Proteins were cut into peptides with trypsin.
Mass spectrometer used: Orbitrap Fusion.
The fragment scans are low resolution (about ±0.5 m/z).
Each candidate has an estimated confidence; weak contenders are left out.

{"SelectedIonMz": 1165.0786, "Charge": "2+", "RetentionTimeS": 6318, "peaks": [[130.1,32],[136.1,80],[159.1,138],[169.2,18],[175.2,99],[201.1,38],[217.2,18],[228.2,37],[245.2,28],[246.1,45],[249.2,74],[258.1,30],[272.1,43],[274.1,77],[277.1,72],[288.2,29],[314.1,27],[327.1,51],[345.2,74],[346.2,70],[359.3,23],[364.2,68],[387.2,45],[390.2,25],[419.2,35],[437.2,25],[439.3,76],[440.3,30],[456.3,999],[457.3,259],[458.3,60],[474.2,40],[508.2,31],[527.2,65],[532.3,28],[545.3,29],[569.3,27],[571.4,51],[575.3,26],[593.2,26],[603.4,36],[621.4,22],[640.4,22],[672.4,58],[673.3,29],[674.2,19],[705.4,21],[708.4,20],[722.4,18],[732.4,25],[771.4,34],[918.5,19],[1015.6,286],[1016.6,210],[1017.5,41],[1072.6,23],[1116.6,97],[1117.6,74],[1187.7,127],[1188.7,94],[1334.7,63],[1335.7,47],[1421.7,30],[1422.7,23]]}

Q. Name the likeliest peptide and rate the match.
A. LYSWAEASSFATPFVTDPALR (99%)

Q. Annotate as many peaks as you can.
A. 175.2: y1, 288.2: y2, 359.3: y3, 456.3: y4, 571.4: y5, 672.4: y6, 771.4: y7, 918.5: y8, 1015.6: y9, 1116.6: y10, 1187.7: y11, 1334.7: y12, 1421.7: y13, 277.1: b2, 364.2: b3, 621.4: b5, 439.3: y4-NH3, 532.3: b4-H2O, 603.4: b5-H2O, 732.4: b6-H2O, 249.2: a2, 593.2: a5, 722.4: a6, 136.1: Y immonium, 159.1: W immonium, 440.3: y4-NH3 iso1, 457.3: y4 iso1, 673.3: y6 iso1, 1016.6: y9 iso1, 1117.6: y10 iso1, 1188.7: y11 iso1, 1335.7: y12 iso1, 1422.7: y13 iso1

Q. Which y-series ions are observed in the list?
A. y1, y2, y3, y4, y5, y6, y7, y8, y9, y10, y11, y12 and y13.